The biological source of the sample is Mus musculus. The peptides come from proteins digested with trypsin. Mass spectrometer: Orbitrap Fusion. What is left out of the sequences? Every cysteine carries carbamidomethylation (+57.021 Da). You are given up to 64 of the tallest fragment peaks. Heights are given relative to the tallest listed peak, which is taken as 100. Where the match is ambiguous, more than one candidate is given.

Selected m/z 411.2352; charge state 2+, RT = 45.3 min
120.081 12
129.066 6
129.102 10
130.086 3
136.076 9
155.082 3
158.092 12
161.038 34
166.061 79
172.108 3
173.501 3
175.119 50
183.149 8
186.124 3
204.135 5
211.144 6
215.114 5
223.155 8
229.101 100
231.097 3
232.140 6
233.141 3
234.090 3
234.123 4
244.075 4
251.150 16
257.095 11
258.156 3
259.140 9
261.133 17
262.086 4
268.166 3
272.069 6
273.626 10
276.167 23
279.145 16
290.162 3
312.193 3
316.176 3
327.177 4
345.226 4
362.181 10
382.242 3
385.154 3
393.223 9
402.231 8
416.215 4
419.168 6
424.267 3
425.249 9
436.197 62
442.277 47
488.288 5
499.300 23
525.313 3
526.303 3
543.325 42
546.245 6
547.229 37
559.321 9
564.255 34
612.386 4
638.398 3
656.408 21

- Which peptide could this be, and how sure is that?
  - [Formyl]-HLTPLGR (prob. 90%)

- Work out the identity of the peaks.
  b1: 166.06
y1: 175.12
y4: 442.28
y5: 543.33
y6: 656.41
b2-18: 261.13
a2: 251.15
b2: 279.15
y1-17: 158.09
b3-18: 362.18
y4-17: 425.25
p-18^2+: 402.23
PL-28 internal: 183.15
y2: 232.14
PL internal: 211.14
y2-17: 215.11
y3: 345.23
y5-17: 526.30
y6-18: 638.40
y4-18: 424.27
y5-18: 525.31
LTP internal: 312.19
PLG internal: 268.17

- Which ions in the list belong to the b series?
  b1 and b2.